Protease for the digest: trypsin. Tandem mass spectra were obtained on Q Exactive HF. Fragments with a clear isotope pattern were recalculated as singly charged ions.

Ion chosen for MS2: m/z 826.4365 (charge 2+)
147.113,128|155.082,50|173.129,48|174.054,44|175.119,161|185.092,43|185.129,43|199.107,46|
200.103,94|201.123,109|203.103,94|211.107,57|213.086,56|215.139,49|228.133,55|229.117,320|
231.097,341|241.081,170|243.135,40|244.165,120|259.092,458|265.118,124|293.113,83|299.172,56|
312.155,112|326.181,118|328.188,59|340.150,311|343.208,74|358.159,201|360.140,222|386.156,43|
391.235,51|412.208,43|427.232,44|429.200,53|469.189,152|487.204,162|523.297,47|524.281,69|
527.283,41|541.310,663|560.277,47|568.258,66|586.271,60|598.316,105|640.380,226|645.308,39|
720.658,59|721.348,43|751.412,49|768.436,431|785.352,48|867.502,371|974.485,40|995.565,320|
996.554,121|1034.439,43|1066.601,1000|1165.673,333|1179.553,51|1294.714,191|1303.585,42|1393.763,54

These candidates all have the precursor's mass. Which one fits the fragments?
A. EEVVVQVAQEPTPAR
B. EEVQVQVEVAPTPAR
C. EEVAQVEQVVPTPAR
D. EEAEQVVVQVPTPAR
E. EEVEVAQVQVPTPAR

Candidate E.

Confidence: 99%
Peak annotations:
y10	1066.60
y5	541.31
b2	259.09
y7	768.44
y8	867.50
a2	231.10
y11	1165.67
internal EV	229.12
y9	995.57
b3-H2O	340.15
y6	640.38
b3	358.16
y12	1294.71
b2-H2O	241.08
b4	487.20
y1	175.12
b4-H2O	469.19
y3-NH3	326.18
internal EV-CO	201.12
internal AQ	200.10
y3	343.21
y5-NH3	524.28
b5-H2O	568.26
b5	586.27
internal VEV	328.19
internal EV-H2O	211.11
internal VAQ	299.17
internal QV	228.13
y13	1393.76
y7-NH3	751.41
y5-H2O	523.30
internal PT	199.11
y4-NH3	427.23